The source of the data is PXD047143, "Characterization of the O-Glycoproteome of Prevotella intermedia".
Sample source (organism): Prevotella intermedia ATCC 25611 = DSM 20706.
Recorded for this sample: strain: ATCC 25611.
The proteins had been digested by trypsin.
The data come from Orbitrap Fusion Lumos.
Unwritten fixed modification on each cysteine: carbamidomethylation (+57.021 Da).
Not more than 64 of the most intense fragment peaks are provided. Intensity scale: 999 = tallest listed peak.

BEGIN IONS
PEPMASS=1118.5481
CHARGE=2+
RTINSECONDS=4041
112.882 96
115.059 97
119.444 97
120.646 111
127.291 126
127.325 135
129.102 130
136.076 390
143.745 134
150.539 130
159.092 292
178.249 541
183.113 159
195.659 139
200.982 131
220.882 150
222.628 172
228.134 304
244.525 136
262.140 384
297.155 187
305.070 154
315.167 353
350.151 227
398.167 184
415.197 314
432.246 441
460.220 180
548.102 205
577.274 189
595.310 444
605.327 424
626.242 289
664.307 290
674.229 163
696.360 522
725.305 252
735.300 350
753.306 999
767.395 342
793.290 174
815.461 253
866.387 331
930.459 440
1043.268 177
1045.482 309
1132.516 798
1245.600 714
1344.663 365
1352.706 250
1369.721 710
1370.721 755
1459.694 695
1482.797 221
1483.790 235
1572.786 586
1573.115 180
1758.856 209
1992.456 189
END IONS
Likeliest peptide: LNSYWLDVLSDYATYGIDK
Confidence: high
Not ruled out: none
Chemical formula: C104H150N22O33
Precursor error: +3.6 ppm
Cleavages seen: 15 of 18
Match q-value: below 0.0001
Measured neutral mass: 2235.082 Da
Annotated peaks: y10 = 1132.516; y11 = 1245.600; y13 = 1459.694; y14 = 1572.786; y6 = 696.360; y5 = 595.310; y4 = 432.246; y8 = 930.459; immonium Y = 136.076; y2 = 262.140; y12 = 1344.663; b3 = 315.167; y7 = 767.395; internal-WLD = 415.197; y9 = 1045.482; b2 = 228.134; immonium W = 159.092; b5 = 664.307; internal-YW = 350.151; y15 = 1758.856; b3-H2O = 297.155; b4-H2O = 460.220; y1-H2O = 129.102